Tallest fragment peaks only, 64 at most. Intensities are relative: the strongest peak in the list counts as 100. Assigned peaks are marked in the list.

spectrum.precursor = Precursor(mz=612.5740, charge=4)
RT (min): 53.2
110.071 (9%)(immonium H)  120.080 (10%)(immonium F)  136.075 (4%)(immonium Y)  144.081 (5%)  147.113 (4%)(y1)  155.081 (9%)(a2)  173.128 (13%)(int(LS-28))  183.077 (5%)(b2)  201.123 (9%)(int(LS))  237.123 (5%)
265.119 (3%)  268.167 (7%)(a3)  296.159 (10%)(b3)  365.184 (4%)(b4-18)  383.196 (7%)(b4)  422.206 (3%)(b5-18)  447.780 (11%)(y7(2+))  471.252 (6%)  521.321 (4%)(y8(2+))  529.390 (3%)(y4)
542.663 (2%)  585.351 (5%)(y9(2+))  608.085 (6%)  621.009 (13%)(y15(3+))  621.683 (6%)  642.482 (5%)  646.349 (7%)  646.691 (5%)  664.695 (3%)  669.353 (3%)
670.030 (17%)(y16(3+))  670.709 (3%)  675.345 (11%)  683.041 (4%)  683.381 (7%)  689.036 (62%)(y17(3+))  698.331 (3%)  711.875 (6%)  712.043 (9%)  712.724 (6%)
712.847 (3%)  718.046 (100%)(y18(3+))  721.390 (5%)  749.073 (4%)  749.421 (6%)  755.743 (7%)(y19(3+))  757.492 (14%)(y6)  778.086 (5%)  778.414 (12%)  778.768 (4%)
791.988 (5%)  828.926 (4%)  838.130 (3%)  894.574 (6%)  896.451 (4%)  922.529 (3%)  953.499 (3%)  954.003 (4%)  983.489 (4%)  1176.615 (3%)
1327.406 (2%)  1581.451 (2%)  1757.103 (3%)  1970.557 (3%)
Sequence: (-17.03)-QALSGFGYRLSDQFHDILIRK
Probability: 0.99
Elemental formula: C112H171N31O31 | Theoretical neutral mass: 2446.2757 Da | Bond coverage: 11 of 20 | Taxon: Homo sapiens | Observed mass: 2446.267 Da

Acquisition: The analysed material came from Homo sapiens. Proteolysis: trypsin. Method used for fragmentation: HCD.